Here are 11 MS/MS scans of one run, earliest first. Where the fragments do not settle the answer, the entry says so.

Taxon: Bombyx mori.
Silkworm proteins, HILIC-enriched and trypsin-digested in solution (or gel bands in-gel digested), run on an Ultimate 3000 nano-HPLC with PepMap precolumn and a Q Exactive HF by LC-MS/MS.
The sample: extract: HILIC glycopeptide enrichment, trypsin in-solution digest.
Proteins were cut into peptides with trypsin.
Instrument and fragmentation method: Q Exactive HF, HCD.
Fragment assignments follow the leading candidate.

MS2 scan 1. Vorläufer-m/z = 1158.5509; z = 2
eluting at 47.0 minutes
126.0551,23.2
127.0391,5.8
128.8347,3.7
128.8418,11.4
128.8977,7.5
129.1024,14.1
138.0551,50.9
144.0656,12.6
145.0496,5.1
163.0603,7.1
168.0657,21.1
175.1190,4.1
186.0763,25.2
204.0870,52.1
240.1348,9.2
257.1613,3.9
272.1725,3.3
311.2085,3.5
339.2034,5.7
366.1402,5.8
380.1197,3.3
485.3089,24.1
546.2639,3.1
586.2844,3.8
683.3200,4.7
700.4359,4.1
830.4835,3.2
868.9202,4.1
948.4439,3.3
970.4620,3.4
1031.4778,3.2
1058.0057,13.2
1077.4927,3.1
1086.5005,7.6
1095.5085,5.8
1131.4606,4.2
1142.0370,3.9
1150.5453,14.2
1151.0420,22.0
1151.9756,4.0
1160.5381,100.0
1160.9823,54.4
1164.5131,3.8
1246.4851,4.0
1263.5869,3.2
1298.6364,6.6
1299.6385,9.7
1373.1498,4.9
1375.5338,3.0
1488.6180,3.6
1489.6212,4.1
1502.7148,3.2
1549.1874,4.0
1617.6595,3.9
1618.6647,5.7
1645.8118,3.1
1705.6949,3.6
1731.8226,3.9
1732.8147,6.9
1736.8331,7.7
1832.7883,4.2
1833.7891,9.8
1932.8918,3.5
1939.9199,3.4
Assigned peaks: y5 (485.3089) | y7 +SK (700.4359) | b2 +KQ (257.1613) | b5 +EAE (586.2844) | y1-H2O (129.1024) | b2-NH3 (240.1348)
Top candidate: KQEAEGNEEDDEIESKPAAVK 60%
Neutral mass: 2315.087 Da

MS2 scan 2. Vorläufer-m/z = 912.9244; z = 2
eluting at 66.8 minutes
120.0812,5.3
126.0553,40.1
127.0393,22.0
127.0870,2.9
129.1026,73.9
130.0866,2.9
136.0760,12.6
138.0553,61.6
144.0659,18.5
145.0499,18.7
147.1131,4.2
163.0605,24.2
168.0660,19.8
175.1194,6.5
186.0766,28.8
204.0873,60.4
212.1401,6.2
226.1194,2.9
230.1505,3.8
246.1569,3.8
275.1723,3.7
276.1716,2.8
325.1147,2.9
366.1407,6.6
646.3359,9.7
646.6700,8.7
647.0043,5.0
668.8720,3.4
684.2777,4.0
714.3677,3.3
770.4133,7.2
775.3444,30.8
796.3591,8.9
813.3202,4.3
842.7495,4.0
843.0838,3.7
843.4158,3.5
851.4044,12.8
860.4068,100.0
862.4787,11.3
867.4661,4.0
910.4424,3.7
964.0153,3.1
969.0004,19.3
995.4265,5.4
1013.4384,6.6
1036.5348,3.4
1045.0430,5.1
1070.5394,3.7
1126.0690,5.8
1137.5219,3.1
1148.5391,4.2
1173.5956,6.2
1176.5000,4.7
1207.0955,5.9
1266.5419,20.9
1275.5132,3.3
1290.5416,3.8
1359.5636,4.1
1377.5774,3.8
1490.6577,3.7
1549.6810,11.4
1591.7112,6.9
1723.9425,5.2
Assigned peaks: y1 +K (147.1131) | y3 +GA (275.1723) | y10 (1137.5219) | y14 (1549.6810) | y14^2 (775.3444) | b2 +FK (276.1716) | y1-H2O (129.1026) | y1-NH3 (130.0866) | F immonium (120.0812)
Top candidate: FKPGEEFEEDRADGAK 90%
Modified residues: none
Calculated monoisotopic mass: 1823.8326 Da
Bond coverage: 4 of 15
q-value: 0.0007
Neutral mass: 1823.834 Da

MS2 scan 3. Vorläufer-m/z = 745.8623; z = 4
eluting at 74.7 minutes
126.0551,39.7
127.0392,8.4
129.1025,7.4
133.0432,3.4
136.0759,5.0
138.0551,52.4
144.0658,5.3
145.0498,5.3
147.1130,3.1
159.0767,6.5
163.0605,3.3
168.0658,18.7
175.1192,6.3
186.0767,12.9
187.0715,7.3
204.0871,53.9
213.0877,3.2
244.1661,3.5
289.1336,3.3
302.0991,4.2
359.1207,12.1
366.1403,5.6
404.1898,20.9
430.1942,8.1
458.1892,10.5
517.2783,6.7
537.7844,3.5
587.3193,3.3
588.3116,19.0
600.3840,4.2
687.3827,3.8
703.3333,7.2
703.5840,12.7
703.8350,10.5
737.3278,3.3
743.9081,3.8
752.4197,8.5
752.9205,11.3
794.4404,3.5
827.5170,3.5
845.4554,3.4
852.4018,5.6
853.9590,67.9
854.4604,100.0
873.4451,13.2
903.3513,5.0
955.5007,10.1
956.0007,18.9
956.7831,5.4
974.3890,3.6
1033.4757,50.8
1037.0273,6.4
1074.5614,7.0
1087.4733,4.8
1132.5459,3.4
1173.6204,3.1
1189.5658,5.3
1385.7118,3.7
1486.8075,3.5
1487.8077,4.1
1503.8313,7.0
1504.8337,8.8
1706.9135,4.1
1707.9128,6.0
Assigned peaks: y1 +K (147.1130) | y9 (1074.5614) | y9^2 (537.7844) | y10 +V (1173.6204) | y10^2 (587.3193) | y12 +PD (1385.7118) | y23^3 (852.4018) | y26^4 +PSA (703.3333) | y1-H2O (129.1025) | C(cam) immonium (133.0432) | Y immonium (136.0759) | y26^4+i (703.5840) | y26^4+2i (703.8350)
Top candidate: IGPSAPSGHSDVC[+57.0215]TTQPDVPYKNPDNVK 60%
Neutral mass: 2979.420 Da
Further peaks fit a co-eluting peptide: DADGVC[+57.0215]EGVAIGGDR/2 at m/z 745.83, with y1 (175.1192) | b2 (187.0715) | b3 (302.0991) | b4 (359.1207) | y4 (404.1898) | b5 (458.1892) | y5 (517.2783) | y6 (588.3116) | y7 (687.3827) | y9 (873.4451) | b9 (903.3513) | b10 (974.3890) | y10 (1033.4757) | b11 (1087.4733) | y11 (1132.5459) | y12 (1189.5658)

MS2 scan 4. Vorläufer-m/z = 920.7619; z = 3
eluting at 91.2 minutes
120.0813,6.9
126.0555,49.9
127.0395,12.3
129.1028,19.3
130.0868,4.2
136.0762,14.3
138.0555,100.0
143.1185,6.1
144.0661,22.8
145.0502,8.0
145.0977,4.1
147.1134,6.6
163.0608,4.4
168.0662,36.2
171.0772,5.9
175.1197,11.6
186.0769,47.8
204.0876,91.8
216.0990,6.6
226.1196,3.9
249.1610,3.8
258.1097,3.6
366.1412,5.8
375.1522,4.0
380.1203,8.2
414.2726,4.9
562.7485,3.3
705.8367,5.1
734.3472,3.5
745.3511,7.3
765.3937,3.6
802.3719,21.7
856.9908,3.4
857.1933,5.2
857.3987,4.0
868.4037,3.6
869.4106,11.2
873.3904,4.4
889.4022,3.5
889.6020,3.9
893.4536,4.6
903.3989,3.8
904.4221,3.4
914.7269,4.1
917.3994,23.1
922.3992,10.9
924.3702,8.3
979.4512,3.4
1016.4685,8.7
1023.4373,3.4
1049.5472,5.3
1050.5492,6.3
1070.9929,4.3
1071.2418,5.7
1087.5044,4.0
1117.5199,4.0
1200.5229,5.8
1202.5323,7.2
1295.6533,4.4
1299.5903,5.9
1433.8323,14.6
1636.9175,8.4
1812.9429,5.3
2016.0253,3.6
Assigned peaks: y1 +R (175.1197) | y7 (745.3511) | y8 +G (802.3719) | y9 +D (917.3994) | y10 +V (1016.4685) | y11 +A (1087.5044) | y12 +D (1202.5323) | b11 (1200.5229) | b12 +V (1299.5903) | a2 (249.1610) | Y immonium (136.0762)
Top candidate: YLPPDNQDAADVTSADAVDGPEGETGR 90%
Modified residues: none
Calculated monoisotopic mass: 2759.2158 Da
Bond coverage: 9 of 26
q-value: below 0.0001
Neutral mass: 2759.264 Da

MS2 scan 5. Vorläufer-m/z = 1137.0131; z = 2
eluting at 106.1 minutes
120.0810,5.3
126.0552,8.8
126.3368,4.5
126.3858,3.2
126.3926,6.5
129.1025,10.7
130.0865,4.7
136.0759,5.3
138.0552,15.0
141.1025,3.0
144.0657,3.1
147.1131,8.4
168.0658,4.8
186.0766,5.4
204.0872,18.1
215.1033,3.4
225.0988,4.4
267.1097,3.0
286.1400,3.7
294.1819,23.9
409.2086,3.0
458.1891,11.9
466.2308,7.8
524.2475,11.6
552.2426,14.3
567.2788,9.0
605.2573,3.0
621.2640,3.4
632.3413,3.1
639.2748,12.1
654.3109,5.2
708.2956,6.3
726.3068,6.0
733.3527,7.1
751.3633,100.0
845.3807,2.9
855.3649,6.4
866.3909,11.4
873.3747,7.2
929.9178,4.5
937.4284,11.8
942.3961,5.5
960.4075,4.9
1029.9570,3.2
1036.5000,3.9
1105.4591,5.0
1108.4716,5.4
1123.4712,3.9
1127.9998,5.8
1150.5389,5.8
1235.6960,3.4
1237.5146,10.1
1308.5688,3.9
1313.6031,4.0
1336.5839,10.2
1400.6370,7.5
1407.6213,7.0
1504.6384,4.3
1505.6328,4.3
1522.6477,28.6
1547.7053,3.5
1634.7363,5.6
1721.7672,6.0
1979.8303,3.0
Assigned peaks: y1 +K (147.1131) | y2 +F (294.1819) | y3 +D (409.2086) | y4 +G (466.2308) | y5 +T (567.2788) | y6 +S (654.3109) | y7 +P (751.3633) | y8 +D (866.3909) | y9 +A (937.4284) | y10 +V (1036.5000) | y11 +N (1150.5389) | y12 +Y (1313.6031) | y13 +S (1400.6370) | y14 +F (1547.7053) | y15 +S (1634.7363) | y16 +S (1721.7672) | y17^2 +H (929.9178) | y19^2 +AE (1029.9570) | b2 +VD (215.1033) | b3 +A (286.1400) | b5 +EH (552.2426) | b6 +S (639.2748) | b7 +S (726.3068) | b8 +F (873.3747) | b9 +S (960.4075) | b10 +Y (1123.4712) | b11 +N (1237.5146) | b12 +V (1336.5839) | b13 +A (1407.6213) | b14 +D (1522.6477) | b19 (1979.8303) | y1-H2O (129.1025) | y1-NH3 (130.0865) | y7-H2O (733.3527) | b6-H2O (621.2640) | b7-H2O (708.2956) | b8-H2O (855.3649) | b9-H2O (942.3961) | b10-H2O (1105.4591) | b14-H2O (1504.6384) | b14-NH3 (1505.6328) | a5 (524.2475) | a8 (845.3807) | prec-H2O^2 (1127.9998) | internal HS (225.0988) | internal EH (267.1097) | internal PSTGD (458.1891) | internal PSTGDF (605.2573) | F immonium (120.0810) | Y immonium (136.0759)
Top candidate: VDAEHSSFSYNVADPSTGDFK 99%
Modified residues: none
Calculated monoisotopic mass: 2271.9920 Da
Bond coverage: 19 of 20
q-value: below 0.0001
Neutral mass: 2272.012 Da

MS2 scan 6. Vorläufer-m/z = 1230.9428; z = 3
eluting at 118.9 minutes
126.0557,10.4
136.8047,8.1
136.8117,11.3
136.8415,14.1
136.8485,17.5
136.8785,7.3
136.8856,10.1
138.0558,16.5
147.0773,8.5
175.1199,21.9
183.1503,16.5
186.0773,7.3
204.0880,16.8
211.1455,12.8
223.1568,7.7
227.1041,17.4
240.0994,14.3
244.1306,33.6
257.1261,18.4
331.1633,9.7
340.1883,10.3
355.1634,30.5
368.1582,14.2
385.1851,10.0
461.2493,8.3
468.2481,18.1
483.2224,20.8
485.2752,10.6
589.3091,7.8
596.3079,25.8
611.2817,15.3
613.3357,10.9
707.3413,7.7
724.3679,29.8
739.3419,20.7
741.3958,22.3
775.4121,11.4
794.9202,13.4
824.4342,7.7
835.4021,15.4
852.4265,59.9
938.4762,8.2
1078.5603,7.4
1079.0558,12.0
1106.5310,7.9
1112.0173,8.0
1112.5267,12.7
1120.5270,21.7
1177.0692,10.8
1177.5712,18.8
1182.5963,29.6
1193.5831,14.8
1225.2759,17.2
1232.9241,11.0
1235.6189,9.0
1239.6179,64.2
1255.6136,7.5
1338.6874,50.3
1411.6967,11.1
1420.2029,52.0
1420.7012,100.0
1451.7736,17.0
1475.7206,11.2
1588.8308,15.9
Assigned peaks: y1 +R (175.1199) | y4 +SAQ (461.2493) | y5 +Q (589.3091) | y7 +SV (775.4121) | y8 +Y (938.4762) | y10 +PF (1182.5963) | y11 +G (1239.6179) | y12 +V (1338.6874) | y13 +I (1451.7736) | y14 +H (1588.8308) | y14^2 (794.9202) | y19^2 (1078.5603) | y22^2 +GQE (1235.6189) | y26^2 (1420.2029) | b2 +LP (211.1455) | b3 +E (340.1883) | b4 +Q (468.2481) | b5 +Q (596.3079) | b6 +Q (724.3679) | b7 +Q (852.4265) | b20^2 (1120.5270) | b21^2 +I (1177.0692) | y26-NH3^2 (1411.6967) | y27-NH3^2 (1475.7206) | b6-NH3 (707.3413) | b7-NH3 (835.4021) | b20-NH3^2 (1112.0173) | a2 (183.1503) | a7 (824.4342) | prec-NH3^3 (1225.2759) | internal PE (227.1041) | internal QQ (257.1261) | internal PEQ (355.1634) | internal HET (368.1582) | internal QQQ (385.1851) | internal PEQQ (483.2224) | internal PEQQQ (611.2817) | internal PEQQQQ (739.3419) | y19^2+i (1079.0558) | b20-NH3^2+i (1112.5267) | b21^2+i (1177.5712) | y26^2+i (1420.7012)
Top candidate: LPEQQQQPGSQGQEHETTVHIVGPFYSVQSAQR 99%
Modified residues: none
Calculated monoisotopic mass: 3689.7822 Da
Bond coverage: 18 of 32
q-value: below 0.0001
Neutral mass: 3689.807 Da

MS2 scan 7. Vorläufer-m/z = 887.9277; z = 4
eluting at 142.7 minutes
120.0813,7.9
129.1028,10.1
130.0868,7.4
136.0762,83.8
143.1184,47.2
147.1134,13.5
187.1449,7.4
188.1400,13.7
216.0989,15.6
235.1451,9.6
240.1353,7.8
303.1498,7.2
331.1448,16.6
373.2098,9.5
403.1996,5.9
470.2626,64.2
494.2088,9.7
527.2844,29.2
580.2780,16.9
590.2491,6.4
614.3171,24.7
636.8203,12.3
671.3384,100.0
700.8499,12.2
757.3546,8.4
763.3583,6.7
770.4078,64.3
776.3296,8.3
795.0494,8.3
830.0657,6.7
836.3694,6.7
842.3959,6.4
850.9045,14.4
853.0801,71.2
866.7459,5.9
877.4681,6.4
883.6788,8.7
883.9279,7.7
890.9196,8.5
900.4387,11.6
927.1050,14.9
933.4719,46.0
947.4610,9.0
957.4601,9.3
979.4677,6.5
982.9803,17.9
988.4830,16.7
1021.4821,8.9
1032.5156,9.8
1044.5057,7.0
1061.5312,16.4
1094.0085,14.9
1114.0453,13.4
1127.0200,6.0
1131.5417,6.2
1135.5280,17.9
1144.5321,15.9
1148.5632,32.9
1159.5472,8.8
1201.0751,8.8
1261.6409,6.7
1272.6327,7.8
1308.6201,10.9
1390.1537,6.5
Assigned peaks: y1 +K (147.1134) | y3 +PE (373.2098) | y4 +P (470.2626) | y5 +G (527.2844) | y6 +S (614.3171) | y7 +G (671.3384) | y8 +V (770.4078) | y9 +Y (933.4719) | y10 +Q (1061.5312) | y11 +S (1148.5632) | y12 +L (1261.6409) | b4 (590.2491) | b5 +W (776.3296) | b7 +LV (988.4830) | b9 +GN (1159.5472) | b9^2 (580.2780) | b10 +I (1272.6327) | b10^2 (636.8203) | b11^2 +Q (700.8499) | b14^2 +GNE (850.9045) | b15^2 +V (900.4387) | b16^2 +N (957.4601) | b19^2 +SGE (1094.0085) | b20^2 +T (1144.5321) | b20^3 (763.3583) | b21^2 +L (1201.0751) | b22^3 +S (830.0657) | b23^2 +Q (1308.6201) | b24^2 +Y (1390.1537) | b24^3 (927.1050) | y1-H2O (129.1028) | y1-NH3 (130.0868) | y10-NH3 (1044.5057) | y11-NH3 (1131.5417) | b14-NH3^2 (842.3959) | b20-H2O^2 (1135.5280) | prec-NH3^4 (883.6788) | internal SQ (216.0989) | Y immonium (136.0762) | prec-NH3^4+i (883.9279)
Top candidate: EWHHWLVGNIQGNEVNSGETLSQYVGSGPPEK 99%
Modified residues: none
Calculated monoisotopic mass: 3547.6757 Da
Bond coverage: 21 of 31
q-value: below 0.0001
Neutral mass: 3547.682 Da

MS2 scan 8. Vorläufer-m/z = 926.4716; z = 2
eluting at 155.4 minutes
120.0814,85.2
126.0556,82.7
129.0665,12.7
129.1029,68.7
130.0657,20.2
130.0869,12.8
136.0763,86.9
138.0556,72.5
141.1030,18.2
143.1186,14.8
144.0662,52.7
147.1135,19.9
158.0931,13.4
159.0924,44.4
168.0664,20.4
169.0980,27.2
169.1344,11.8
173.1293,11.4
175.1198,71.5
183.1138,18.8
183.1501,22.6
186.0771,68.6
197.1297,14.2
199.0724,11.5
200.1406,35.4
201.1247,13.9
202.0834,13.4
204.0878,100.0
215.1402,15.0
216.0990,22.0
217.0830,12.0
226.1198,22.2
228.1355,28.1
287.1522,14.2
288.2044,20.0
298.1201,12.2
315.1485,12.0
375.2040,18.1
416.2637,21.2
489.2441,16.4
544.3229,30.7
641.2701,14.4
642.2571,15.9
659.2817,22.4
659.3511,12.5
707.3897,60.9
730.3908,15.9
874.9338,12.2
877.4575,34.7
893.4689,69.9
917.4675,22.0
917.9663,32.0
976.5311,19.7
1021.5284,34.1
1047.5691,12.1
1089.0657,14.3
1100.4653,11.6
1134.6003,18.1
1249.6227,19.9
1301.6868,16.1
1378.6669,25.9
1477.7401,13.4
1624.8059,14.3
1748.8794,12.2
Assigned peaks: y1 +R (175.1198) | y4 +AEN (489.2441) | y6 +AV (659.3511) | y7 +A (730.3908) | y8 +F (877.4575) | y9 +V (976.5311) | y10 +A (1047.5691) | y11 +S (1134.6003) | y12 +D (1249.6227) | y13 +E (1378.6669) | y14 +V (1477.7401) | y15 +F (1624.8059) | b2 +QV (228.1355) | b3 +F (375.2040) | y1-NH3 (158.0931) | a2 (200.1406) | prec-H2O^2 (917.4675) | F immonium (120.0814) | prec-H2O^2+i (917.9663)
Top candidate: QVFVEDSAVFAAVAENR 99%
Modified residues: none
Calculated monoisotopic mass: 1850.9163 Da
Bond coverage: 12 of 16
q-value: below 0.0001
Neutral mass: 1850.929 Da

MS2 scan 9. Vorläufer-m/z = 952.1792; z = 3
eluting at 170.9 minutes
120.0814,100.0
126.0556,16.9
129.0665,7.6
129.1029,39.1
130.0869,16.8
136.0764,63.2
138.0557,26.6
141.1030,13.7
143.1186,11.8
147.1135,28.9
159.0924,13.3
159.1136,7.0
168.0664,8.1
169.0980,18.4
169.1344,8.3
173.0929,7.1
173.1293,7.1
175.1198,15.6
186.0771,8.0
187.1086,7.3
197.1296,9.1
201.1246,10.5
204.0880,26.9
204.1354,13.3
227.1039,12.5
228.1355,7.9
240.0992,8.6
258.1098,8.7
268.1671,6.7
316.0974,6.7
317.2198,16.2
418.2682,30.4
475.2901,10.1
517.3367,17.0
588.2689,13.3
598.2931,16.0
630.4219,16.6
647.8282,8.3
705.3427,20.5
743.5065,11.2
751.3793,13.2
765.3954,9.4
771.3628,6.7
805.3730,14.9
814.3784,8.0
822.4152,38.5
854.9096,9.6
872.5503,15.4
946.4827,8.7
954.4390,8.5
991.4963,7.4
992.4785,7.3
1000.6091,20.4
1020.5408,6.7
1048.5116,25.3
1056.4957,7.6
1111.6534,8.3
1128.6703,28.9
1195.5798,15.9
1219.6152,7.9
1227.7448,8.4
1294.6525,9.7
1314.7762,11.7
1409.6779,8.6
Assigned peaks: y1 +K (147.1135) | y3 +GI (317.2198) | y3^2 (159.1136) | y4 +T (418.2682) | y5 +V (517.3367) | y6 +L (630.4219) | y7 +I (743.5065) | y8 +E (872.5503) | y9 +Q (1000.6091) | b19^2 (1056.4957) | y1-H2O (129.1029) | y1-NH3 (130.0869) | y4-NH3^2 (201.1246) | prec-NH3^3 (946.4827) | internal ADA (258.1098) | F immonium (120.0814)
Top candidate: FAPIHADAPPFVEM[+15.9949]SVEQEILVTGIK 90%
Modified residues: oxidation on M14
Calculated monoisotopic mass: 2853.4623 Da
Bond coverage: 8 of 25
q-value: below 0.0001
Neutral mass: 2853.516 Da

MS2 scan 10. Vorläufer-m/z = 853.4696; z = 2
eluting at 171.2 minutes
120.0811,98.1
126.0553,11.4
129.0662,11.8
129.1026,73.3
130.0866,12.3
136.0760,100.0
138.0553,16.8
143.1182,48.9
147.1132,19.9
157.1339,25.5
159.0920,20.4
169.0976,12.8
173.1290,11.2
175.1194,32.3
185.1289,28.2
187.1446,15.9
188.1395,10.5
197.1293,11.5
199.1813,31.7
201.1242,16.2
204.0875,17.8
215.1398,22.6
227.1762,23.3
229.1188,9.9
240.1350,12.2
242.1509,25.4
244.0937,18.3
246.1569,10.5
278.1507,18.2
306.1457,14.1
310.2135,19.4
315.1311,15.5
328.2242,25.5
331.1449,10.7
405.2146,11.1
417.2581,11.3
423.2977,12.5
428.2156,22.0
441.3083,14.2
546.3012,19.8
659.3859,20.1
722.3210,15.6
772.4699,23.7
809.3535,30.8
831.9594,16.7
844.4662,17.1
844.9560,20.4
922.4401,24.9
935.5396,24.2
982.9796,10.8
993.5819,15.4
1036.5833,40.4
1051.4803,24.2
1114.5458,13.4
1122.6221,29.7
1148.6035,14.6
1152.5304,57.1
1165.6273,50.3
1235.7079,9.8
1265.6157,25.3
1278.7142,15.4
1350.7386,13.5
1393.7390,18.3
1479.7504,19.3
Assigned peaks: y1 +K (147.1132) | y6 (722.3210) | y7 +S (809.3535) | y8 +I (922.4401) | y9 +E (1051.4803) | y10 +T (1152.5304) | y11 +L (1265.6157) | y13 +TL (1479.7504) | b2 +LI (227.1762) | b3 +T (328.2242) | b4 +L (441.3083) | y1-H2O (129.1026) | y1-NH3 (130.0866) | b3-H2O (310.2135) | b4-H2O (423.2977) | a2 (199.1813) | prec-NH3^2 (844.9560)
Top candidate: LITLLTEISSEEETK 99%
Modified residues: none
Calculated monoisotopic mass: 1704.9033 Da
Bond coverage: 9 of 14
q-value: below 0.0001
Neutral mass: 1704.925 Da

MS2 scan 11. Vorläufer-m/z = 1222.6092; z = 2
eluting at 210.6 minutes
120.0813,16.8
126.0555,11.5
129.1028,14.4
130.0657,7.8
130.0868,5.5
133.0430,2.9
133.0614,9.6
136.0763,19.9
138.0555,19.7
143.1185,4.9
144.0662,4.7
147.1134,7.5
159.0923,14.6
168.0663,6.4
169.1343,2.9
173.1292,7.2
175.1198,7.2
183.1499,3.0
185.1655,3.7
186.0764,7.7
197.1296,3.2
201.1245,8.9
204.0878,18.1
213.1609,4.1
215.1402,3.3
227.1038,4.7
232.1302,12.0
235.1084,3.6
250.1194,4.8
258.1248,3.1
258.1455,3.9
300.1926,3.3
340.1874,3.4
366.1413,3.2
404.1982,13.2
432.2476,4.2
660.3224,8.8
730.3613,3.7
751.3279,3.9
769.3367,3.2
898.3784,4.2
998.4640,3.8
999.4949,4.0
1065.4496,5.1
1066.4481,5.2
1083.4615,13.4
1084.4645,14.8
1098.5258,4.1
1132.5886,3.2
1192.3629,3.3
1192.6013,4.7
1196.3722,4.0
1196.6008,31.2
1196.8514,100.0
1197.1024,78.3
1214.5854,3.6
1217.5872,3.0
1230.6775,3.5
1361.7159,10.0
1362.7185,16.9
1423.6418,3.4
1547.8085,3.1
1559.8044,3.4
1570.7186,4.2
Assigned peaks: y1 +N (133.0614) | y2 +V (232.1302) | y4 +SI (432.2476) | y12 (1361.7159) | b2 +AY (235.1084) | b8 (769.3367) | b9 +E (898.3784) | b11 +GQ (1083.4615) | b8-H2O (751.3279) | b11-H2O (1065.4496) | internal SIV (300.1926) | internal PEL (340.1874) | internal PELFGW (730.3613) | F immonium (120.0813) | Y immonium (136.0763) | W immonium (159.0923) | b11-H2O+i (1066.4481) | b11+i (1084.4645)
Top candidate: AYSSSSSVEGQPELFGWSISIVN 90%
Modified residues: none
Calculated monoisotopic mass: 2443.1543 Da
Bond coverage: 7 of 22
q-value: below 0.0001
Neutral mass: 2443.204 Da